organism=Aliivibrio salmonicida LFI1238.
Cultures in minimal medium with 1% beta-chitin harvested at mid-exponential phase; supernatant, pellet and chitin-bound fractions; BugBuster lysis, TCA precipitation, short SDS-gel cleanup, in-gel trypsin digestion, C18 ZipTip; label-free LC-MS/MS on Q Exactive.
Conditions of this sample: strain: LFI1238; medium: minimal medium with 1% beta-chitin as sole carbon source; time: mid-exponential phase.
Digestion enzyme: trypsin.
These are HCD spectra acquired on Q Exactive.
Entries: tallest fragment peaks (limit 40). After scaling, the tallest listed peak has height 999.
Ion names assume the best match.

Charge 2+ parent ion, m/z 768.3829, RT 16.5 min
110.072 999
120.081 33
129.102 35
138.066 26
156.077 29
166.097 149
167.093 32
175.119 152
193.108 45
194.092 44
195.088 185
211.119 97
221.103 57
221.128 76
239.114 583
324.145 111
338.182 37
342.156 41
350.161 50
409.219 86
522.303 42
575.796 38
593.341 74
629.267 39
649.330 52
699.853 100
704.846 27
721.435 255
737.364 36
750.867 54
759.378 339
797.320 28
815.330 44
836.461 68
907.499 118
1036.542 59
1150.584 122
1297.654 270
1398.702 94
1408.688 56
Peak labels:
imm(H)	110.07
imm(F)	120.08
y(1)+	175.12
a(2)+	211.12
b(2)-H2O+	221.10
b(2)+	239.11
y(2)+	338.18
y(3)+	409.22
y(4)+	522.30
y(10)++	575.80
y(5)+	593.34
b(5)+	629.27
y(11)++	649.33
y(12)++	699.85
y(6)+	721.44
precursor-H2O++	759.38
b(7)-H2O+	797.32
b(7)+	815.33
y(7)+	836.46
y(8)+	907.50
y(9)+	1036.54
y(10)+	1150.58
y(11)+	1297.65
y(12)+	1398.70
Best match: HTFNEADKAIAYR
Match confidence: 99%
Mods: none | Calculated mass: 1534.7528 Da | Precursor error: -1.0 ppm | Matched intensity: 79% | Bonds covered: 12 of 12 | From protein: Cytochrome c (VSAL_II0462, B6ER86) | Position in protein: 26-38 | Protein's organism: Aliivibrio salmonicida | Measured neutral mass: 1534.751 Da | Cleavage: one end was not made by the enzyme | Order taken from the database: none